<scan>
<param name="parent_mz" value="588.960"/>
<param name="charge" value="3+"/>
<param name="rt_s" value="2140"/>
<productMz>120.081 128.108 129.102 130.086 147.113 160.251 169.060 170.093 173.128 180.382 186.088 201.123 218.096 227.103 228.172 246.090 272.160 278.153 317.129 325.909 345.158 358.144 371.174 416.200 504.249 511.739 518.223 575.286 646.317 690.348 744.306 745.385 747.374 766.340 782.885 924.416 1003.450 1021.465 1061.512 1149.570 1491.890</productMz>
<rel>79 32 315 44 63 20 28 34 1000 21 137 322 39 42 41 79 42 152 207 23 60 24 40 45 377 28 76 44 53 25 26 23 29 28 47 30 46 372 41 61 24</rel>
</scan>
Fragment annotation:
147.113  y(1) +K
278.153  y(2) +M
504.249  y(4) +PE
766.340  y(6) +FD
924.416  y(8) +GT
1021.465  y(9) +P
1149.570  y(10) +K
575.286  y(10) 2+
690.348  y(12) 2+ +MV
747.374  y(13) 2+ +N
782.885  y(14) 2+ +A
201.123  b(2) +SL
272.160  b(3) +A
129.102  y(1)-H2O
130.086  y(1)-NH3
1003.450  y(9)-H2O
173.128  a(2)
186.088  int(AN)
218.096  int(NM-CO)
227.103  int(PE)
228.172  int(VK)
246.090  int(NM)
317.129  int(ANM)
345.158  int(NMV)
358.144  int(PEM)
416.200  int(ANMV)
518.223  int(PGTFD)
120.081  imm. F
Rank 1: SLANMVKPGTFDPEMK
Reliability: 99%
Alternative assignments: n/a
Mods: none | Elemental formula: C77H125N19O24S2 | Monoisotopic mass: 1763.8586 Da | Explained intensity: 91% | Bond coverage: 10 of 15 | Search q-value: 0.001 | Source protein: Cell division protein ZipA (zipA, Q8X492) | Location: 244-259 | Taxon: Escherichia coli | Specificity: one end was not made by the enzyme | Residues whose order the peaks leave open: S1-L2, M5-V6, G9-T10, F11-D12, P13-E14

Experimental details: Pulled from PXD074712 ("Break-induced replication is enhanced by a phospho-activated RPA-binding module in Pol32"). The study's record names Escherichia coli and Saccharomyces cerevisiae. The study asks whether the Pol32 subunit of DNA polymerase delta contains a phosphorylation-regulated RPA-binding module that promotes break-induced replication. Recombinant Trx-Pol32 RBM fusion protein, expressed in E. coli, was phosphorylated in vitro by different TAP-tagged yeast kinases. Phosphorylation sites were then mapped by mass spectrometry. The digestion used trypsin. MS2 spectra: HCD, acquired on Orbitrap Exploris 480.